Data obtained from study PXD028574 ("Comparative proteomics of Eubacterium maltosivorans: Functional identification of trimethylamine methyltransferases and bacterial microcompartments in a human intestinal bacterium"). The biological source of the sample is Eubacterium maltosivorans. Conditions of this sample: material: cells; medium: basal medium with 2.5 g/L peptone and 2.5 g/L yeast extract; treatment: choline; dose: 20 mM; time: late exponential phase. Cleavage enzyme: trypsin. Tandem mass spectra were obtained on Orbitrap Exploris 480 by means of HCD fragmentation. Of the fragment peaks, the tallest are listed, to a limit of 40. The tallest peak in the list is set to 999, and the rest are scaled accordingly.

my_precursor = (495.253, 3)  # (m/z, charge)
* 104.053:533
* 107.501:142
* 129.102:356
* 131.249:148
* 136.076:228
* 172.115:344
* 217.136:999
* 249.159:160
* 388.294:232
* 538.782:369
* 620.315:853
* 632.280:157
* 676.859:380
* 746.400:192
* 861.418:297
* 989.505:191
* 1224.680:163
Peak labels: 388.294: y3 +KLK, 746.400: y6 +DQD, 861.418: y7 +D, 538.782: y9^2+ +SK, 620.315: y10^2+ +Y, 676.859: y11^2+ +L, 129.102: y1-H2O, 217.136: a2, 104.053: immonium M, 136.076: immonium Y
Best match: MLYSKDDQDKLK (99%)
PTMs: none | Explained intensity: 77% | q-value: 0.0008 | Precursor neutral mass: 1482.737 Da | Order not shown by the fragments: S4-K5, D7-D9, K10-K12